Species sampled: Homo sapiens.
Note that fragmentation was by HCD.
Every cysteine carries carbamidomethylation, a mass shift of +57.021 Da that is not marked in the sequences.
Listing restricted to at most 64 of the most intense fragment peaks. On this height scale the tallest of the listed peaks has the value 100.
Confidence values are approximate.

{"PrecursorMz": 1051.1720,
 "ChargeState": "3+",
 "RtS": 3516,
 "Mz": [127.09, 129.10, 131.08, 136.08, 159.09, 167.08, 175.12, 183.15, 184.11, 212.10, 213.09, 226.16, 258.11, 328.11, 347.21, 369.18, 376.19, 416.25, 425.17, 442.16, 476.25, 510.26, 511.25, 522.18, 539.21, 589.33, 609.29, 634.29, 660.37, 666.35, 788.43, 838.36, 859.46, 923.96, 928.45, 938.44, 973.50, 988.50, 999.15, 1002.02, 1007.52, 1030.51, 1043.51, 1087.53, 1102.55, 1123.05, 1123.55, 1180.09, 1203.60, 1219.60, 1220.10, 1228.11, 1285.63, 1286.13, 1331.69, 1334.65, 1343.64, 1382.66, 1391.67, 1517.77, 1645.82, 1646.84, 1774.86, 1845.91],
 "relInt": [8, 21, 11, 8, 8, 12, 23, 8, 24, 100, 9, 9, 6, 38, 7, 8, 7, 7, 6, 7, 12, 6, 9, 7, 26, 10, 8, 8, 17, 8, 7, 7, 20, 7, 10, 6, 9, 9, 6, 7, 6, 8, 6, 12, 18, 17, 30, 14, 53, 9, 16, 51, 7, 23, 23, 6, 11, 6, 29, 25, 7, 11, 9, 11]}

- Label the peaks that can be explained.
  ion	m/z
a2+	131.08
W immonium	159.09
y1+	175.12
PN-CO internal	184.11
PN internal	212.10
PD internal	213.09
EQ internal	258.11
PDD internal	328.11
y3+	347.21
PDDP internal	425.17
NPDD internal	442.16
y4+	476.25
PLAND internal	511.25
PNPDD internal	539.21
y5+	589.33
PDDPLA internal	609.29
y6+	660.37
y12++	666.35
y7+	788.43
y8+	859.46
y9+	988.50
y18++	1030.51
y19++	1087.53
y10+	1102.55
y20++	1123.05
y20++ 13C	1123.55
y11+	1203.60
y22-NH3++	1219.60
y22-NH3++ 13C	1220.10
y22++	1228.11
y23++	1285.63
y12+	1331.69
y25-H2O++	1382.66
y25++	1391.67
y13+	1517.77
y14+	1645.82
y14+ 13C	1646.84
y15+	1774.86
y16+	1845.91

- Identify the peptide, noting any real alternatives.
  SAPNPDDPLANDVAEQWKTNEAQAIETAR (0.99)

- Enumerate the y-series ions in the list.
  y1, y3, y4, y5, y6, y7, y8, y9, y10, y11, y12, y13, y14, y15, y16, y18, y19, y20, y22, y23 and y25.

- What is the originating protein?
  Ubiquitin-conjugating enzyme E2 N (UBE2N, P61088), residues 113 to 141.

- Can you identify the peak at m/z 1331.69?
  That peak, m/z 1331.69, is y12+: the last 12 residues (KTNEAQAIETAR), charge 1+.

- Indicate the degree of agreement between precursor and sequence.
  Computed m/z 1051.1691, giving +2.8 ppm error.